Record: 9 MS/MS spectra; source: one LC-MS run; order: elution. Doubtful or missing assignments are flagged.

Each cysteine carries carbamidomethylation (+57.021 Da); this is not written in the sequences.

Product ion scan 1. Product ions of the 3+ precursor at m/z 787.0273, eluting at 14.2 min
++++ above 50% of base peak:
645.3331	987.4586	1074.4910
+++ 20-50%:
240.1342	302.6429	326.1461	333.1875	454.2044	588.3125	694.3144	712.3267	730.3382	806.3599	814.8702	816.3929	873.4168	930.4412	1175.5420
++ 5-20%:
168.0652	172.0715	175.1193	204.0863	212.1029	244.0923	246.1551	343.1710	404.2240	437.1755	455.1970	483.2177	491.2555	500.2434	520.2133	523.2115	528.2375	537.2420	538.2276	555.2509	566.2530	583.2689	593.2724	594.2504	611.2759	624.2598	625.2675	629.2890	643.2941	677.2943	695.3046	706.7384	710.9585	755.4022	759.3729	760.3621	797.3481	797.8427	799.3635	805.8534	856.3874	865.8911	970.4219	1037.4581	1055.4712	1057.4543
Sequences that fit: {"EKN(+0.98)GAQTPGGNQTSGGGGNGPSASAR as its M+1 isotope": "very likely, 85%"}
Modified residues: deamidation on N3
Peak assignments:
m/z 172.0715: GN internal
m/z 175.1193: y1+
m/z 212.1029: PGG internal
m/z 240.1342: b2-H2O+
m/z 244.0923: N(+0.98)GA internal
m/z 246.1551: y2+
m/z 326.1461: PGGN internal
m/z 333.1875: y3+
m/z 404.2240: y4+
m/z 454.2044: PGGNQ internal
m/z 483.2177: b5-H2O+
m/z 491.2555: y5+
m/z 528.2375: b11++
m/z 555.2509: PGGNQT internal
m/z 583.2689: b12-H2O++
m/z 588.3125: y6+
m/z 611.2759: b6-H2O+
m/z 629.2890: b6+
m/z 643.2941: y15-H2O++
m/z 645.3331: y7+
m/z 712.3267: b7-H2O+
m/z 730.3382: b7+
m/z 759.3729: y8+
m/z 799.3635: y9-NH3+
m/z 806.3599: y19-NH3++
m/z 814.8702: y19++
m/z 816.3929: y9+
m/z 856.3874: y10-NH3+
m/z 873.4168: y10+
m/z 930.4412: y11+
m/z 970.4219: y12-NH3+
m/z 987.4586: y12+
m/z 1037.4581: b11-H2O+
m/z 1055.4712: b11+
m/z 1057.4543: y13-NH3+
m/z 1074.4910: y13+
m/z 1175.5420: y14+

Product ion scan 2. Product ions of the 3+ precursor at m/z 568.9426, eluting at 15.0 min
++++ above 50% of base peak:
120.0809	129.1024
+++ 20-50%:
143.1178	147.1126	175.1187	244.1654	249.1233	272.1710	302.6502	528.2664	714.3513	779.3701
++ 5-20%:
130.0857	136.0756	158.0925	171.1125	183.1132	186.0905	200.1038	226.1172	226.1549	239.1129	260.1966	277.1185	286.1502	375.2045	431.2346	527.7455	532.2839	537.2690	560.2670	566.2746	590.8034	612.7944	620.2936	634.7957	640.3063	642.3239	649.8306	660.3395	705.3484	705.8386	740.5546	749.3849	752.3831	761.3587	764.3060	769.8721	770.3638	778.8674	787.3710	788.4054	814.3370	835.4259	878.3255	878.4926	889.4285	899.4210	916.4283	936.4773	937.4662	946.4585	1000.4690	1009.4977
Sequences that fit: {"FEERPQEQQTQQR as its M+1 isotope": "near certain, 99%"}
Modified residues: none; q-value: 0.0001
Peak assignments:
m/z 120.0809: Imm-F
m/z 158.0925: y1-NH3+
m/z 175.1187: y1+
m/z 249.1233: a2+
m/z 277.1185: b2+
m/z 286.1502: y2-NH3+
m/z 431.2346: y3+
m/z 532.2839: y4+
m/z 642.3239: y5-H2O+
m/z 649.8306: y10++
m/z 660.3395: y5+
m/z 705.3484: y11-H2O++
m/z 705.8386: y11-NH3++
m/z 714.3513: y11++
m/z 769.8721: y12-H2O++
m/z 770.3638: y12-NH3++
m/z 778.8674: y12++
m/z 779.3701: y12++ isotope
m/z 787.3710: b6+
m/z 788.4054: y6+
m/z 899.4210: y7-H2O+

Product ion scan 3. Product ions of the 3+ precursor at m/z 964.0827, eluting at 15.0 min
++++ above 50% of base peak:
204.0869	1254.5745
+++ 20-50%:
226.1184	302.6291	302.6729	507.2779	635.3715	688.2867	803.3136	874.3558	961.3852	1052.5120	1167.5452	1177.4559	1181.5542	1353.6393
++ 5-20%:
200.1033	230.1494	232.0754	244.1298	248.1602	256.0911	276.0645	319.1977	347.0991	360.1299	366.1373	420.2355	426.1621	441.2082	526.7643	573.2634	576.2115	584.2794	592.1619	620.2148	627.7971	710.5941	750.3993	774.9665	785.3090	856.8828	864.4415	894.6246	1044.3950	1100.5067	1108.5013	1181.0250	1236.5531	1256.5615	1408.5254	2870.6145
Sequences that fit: {"ASDKGNDDASTDCAQVSDSTNDKSTATK as its M+1 isotope": "near certain, 99%"}
Modified residues: only the fixed ones; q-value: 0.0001
Peak assignments:
m/z 200.1033: AQ internal
m/z 230.1494: y2-H2O+
m/z 232.0754: CA internal
m/z 244.1298: DK internal
m/z 248.1602: y2+
m/z 256.0911: b3-H2O+
m/z 276.0645: DC internal
m/z 319.1977: y3+
m/z 347.0991: DCA internal
m/z 441.2082: b5-H2O+
m/z 507.2779: y5+
m/z 526.7643: y10++
m/z 573.2634: b6+
m/z 584.2794: y11++
m/z 627.7971: y12++
m/z 635.3715: y6+
m/z 688.2867: b7+
m/z 750.3993: y7+
m/z 785.3090: b8-H2O+
m/z 803.3136: b8+
m/z 856.8828: y16++
m/z 864.4415: y8+
m/z 874.3558: b9+
m/z 961.3852: b10+
m/z 1052.5120: y10+
m/z 1167.5452: y11+
m/z 1177.4559: b12+
m/z 1236.5531: y12-H2O+
m/z 1254.5745: y12+
m/z 1353.6393: y13+
m/z 1408.5254: b14+

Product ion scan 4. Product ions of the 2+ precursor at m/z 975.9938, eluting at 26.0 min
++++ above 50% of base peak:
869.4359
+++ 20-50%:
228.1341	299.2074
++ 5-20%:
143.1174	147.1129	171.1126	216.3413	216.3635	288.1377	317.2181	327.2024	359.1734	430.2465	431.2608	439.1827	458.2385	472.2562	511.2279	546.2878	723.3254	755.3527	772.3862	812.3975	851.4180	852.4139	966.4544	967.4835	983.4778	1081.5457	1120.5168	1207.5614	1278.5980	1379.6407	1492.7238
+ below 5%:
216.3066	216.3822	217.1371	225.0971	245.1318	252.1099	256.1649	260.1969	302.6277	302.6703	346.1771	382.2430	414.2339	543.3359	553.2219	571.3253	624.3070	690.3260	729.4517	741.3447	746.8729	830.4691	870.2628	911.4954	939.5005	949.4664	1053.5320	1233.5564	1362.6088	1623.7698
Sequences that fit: {"AVGVMITASHNPPEDNGLK as its M+1 isotope": "near certain, 99%"}
Modified residues: none; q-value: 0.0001
Peak assignments:
m/z 143.1174: a2+
m/z 147.1129: y1+
m/z 171.1126: b2+
m/z 217.1371: MI-CO internal
m/z 225.0971: SH internal
m/z 228.1341: b3+
m/z 245.1318: MI internal
m/z 252.1099: HN internal
m/z 256.1649: VGV internal
m/z 260.1969: y2+
m/z 288.1377: GVM internal
m/z 299.2074: y3-H2O+
m/z 317.2181: y3+
m/z 327.2024: b4+
m/z 346.1771: MIT internal
m/z 414.2339: y4-NH3+
m/z 430.2465: a5+
m/z 431.2608: y4+
m/z 439.1827: PPED internal
m/z 458.2385: b5+
m/z 543.3359: a6+
m/z 546.2878: y5+
m/z 553.2219: PPEDN internal
m/z 571.3253: b6+
m/z 690.3260: y13++
m/z 746.8729: y14++
m/z 755.3527: y7-NH3+
m/z 772.3862: y7+
m/z 812.3975: y15++
m/z 851.4180: y8-H2O+
m/z 852.4139: y8-NH3+
m/z 869.4359: y8+
m/z 966.4544: y9-NH3+
m/z 983.4778: y9+
m/z 1081.5457: b11+
m/z 1207.5614: y11+
m/z 1278.5980: y12+
m/z 1379.6407: y13+
m/z 1492.7238: y14+
m/z 1623.7698: y15+

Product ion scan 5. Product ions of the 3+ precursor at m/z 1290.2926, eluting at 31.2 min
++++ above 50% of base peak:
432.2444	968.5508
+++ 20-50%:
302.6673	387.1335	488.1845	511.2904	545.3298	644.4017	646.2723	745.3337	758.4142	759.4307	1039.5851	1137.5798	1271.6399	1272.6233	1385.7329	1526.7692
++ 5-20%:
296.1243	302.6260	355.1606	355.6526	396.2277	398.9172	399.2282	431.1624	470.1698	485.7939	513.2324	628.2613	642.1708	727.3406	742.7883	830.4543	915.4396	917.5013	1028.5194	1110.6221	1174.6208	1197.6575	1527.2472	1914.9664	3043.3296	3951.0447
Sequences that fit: {"EVTPCETPPSTKPEESALPMSDVSTSAAPLPTEQKR as its M+1 isotope": "toss-up, 60%"}
Peak assignments:
m/z 387.1335: PCE internal
m/z 511.2904: y9-H2O++
m/z 758.4142: y6+
m/z 968.5508: y8+
m/z 1039.5851: y9+
m/z 1110.6221: y10+
m/z 1197.6575: y11+
m/z 1385.7329: y13+
m/z 1914.9664: y18+

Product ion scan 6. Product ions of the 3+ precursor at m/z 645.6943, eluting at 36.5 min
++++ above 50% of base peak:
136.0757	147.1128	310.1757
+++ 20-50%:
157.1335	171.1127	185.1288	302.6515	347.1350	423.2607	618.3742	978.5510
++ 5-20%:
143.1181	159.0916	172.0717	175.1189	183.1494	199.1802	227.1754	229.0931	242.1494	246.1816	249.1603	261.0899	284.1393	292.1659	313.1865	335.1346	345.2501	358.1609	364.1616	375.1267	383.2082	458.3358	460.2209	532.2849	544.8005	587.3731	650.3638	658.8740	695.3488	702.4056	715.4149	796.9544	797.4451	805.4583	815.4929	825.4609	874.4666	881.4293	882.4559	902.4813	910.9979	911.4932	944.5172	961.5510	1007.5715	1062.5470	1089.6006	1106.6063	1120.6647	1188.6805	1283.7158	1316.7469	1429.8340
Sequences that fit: {"LGNGYLQVQRPWVLYK as its M+1 isotope": "near certain, 98%"}
Modified residues: none; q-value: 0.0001
Peak assignments:
m/z 136.0757: Imm-Y
m/z 143.1181: a2+
m/z 147.1128: y1+
m/z 159.0916: Imm-W
m/z 171.1127: b2+
m/z 172.0717: GN internal
m/z 229.0931: GNG internal
m/z 242.1494: LQ internal
m/z 284.1393: PW internal
m/z 292.1659: y2-H2O+
m/z 310.1757: y2+
m/z 335.1346: NGY internal
m/z 383.2082: PWV internal
m/z 423.2607: y3+
m/z 650.3638: y10-NH3++
m/z 658.8740: y10++
m/z 715.4149: y11++
m/z 796.9544: y12++
m/z 805.4583: y6+
m/z 825.4609: y13++
m/z 902.4813: y15-NH3++
m/z 910.9979: y15++
m/z 911.4932: y15++ isotope
m/z 944.5172: y7-NH3+
m/z 961.5510: y7+
m/z 1089.6006: y8+
m/z 1188.6805: y9+
m/z 1316.7469: y10+
m/z 1429.8340: y11+

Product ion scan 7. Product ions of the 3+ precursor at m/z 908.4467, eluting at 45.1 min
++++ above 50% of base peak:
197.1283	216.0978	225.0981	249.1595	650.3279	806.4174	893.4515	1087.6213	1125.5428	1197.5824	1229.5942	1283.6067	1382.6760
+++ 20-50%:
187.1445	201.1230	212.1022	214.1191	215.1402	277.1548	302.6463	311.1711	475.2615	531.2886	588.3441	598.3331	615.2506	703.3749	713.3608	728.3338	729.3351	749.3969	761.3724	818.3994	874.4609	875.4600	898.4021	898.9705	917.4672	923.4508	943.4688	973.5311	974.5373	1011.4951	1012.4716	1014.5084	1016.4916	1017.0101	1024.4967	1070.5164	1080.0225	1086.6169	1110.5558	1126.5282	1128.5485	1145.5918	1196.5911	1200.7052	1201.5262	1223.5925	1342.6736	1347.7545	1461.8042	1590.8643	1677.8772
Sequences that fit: {"YLTWNAERFPSPDDIVDDLGVSGR as its M+1 isotope": "very likely, 90%"}
Modified residues: none; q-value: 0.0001
Peak assignments:
m/z 249.1595: a2+
m/z 277.1548: b2+
m/z 475.2615: y5+
m/z 588.3441: y6+
m/z 703.3749: y7+
m/z 818.3994: y8+
m/z 917.4672: y9+
m/z 1016.4916: b8-H2O+
m/z 1080.0225: y20++
m/z 1128.5485: y11-NH3+
m/z 1145.5918: y11+
m/z 1223.5925: y22++

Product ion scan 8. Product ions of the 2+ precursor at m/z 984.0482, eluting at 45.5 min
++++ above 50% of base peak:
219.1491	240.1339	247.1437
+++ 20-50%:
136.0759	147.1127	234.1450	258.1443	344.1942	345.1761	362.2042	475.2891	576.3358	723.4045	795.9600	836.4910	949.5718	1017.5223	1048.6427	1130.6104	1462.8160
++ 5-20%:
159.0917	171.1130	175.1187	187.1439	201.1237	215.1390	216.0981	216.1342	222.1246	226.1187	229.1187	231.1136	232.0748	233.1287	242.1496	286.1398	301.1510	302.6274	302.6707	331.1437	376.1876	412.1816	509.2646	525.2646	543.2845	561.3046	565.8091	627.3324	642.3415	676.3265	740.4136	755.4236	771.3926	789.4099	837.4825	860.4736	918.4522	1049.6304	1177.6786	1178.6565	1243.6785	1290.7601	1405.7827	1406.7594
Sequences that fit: {"FVEKGDLEVLLFTLQSK as its M+1 isotope": "near certain, 99%"}
Modified residues: none; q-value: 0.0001
Peak assignments:
m/z 147.1127: y1+
m/z 187.1439: TL-CO internal
m/z 201.1237: VE-CO internal
m/z 215.1390: TL internal
m/z 216.0981: QS internal
m/z 216.1342: y2-H2O+
m/z 219.1491: a2+
m/z 229.1187: VE internal
m/z 234.1450: y2+
m/z 240.1339: EK-H2O internal
m/z 242.1496: LQ internal
m/z 247.1437: b2+
m/z 258.1443: EK internal
m/z 286.1398: GDL internal
m/z 301.1510: KGD internal
m/z 344.1942: y3-H2O+
m/z 345.1761: y3-NH3+
m/z 362.2042: y3+
m/z 376.1876: b3+
m/z 475.2891: y4+
m/z 509.2646: b9++
m/z 543.2845: b5-H2O+
m/z 561.3046: b5+
m/z 565.8091: b10++
m/z 576.3358: y5+
m/z 676.3265: b6+
m/z 723.4045: y6+
m/z 771.3926: b7-H2O+
m/z 789.4099: b7+
m/z 795.9600: y14++
m/z 836.4910: y7+
m/z 860.4736: y15++
m/z 918.4522: b8+
m/z 949.5718: y8+
m/z 1017.5223: b9+
m/z 1048.6427: y9+
m/z 1130.6104: b10+
m/z 1177.6786: y10+
m/z 1243.6785: b11+
m/z 1290.7601: y11+
m/z 1405.7827: y12+
m/z 1462.8160: y13+

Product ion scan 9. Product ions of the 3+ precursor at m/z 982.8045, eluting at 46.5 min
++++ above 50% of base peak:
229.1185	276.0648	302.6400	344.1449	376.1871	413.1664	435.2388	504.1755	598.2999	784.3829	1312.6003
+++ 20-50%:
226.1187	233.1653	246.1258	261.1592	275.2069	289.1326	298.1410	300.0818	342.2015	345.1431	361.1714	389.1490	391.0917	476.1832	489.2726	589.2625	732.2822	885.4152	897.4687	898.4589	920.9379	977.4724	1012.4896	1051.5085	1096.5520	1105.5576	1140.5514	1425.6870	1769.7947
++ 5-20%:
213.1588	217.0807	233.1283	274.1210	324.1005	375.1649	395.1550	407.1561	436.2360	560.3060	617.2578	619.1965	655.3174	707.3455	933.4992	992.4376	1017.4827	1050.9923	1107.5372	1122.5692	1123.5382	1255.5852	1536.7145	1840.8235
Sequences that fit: {"LDDCIDLFLASEQLGDQDLWYCKK as its M+1 isotope": "very likely, 90%"}
Modified residues: only the fixed ones; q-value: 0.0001
Peak assignments:
m/z 217.0807: SE internal
m/z 229.1185: b2+
m/z 233.1653: LF-CO internal
m/z 246.1258: CI-CO internal
m/z 261.1592: LF internal
m/z 274.1210: CI internal
m/z 275.2069: y2+
m/z 276.0648: DC internal
m/z 289.1326: CK internal
m/z 324.1005: YC internal
m/z 342.2015: IDL internal
m/z 344.1449: b3+
m/z 345.1431: SEQ internal
m/z 376.1871: DLF internal
m/z 389.1490: DCI internal
m/z 391.0917: DDC internal
m/z 435.2388: y3+
m/z 476.1832: a4+
m/z 489.2726: IDLF internal
m/z 504.1755: b4+
m/z 589.2625: a5+
m/z 598.2999: y4+
m/z 617.2578: b5+
m/z 732.2822: b6+
m/z 784.3829: y5+
m/z 885.4152: y14++
m/z 897.4687: y6+
m/z 920.9379: y15++
m/z 977.4724: y16++
m/z 992.4376: b8+
m/z 1012.4896: y7+
m/z 1050.9923: y17++
m/z 1107.5372: y18++
m/z 1123.5382: y8-NH3+
m/z 1140.5514: y8+
m/z 1255.5852: y9+
m/z 1312.6003: y10+
m/z 1425.6870: y11+
m/z 1536.7145: y12-NH3+
m/z 1769.7947: y14+
m/z 1840.8235: y15+

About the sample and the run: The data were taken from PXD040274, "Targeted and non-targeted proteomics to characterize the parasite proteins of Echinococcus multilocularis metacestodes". Source species: Echinococcus multilocularis. Experimental condition: material: metacestode vesicle tissue; method: nanoLC C18, Q Exactive, data-dependent label-free. The protease used was trypsin. The technique used to fragment the peptides was HCD.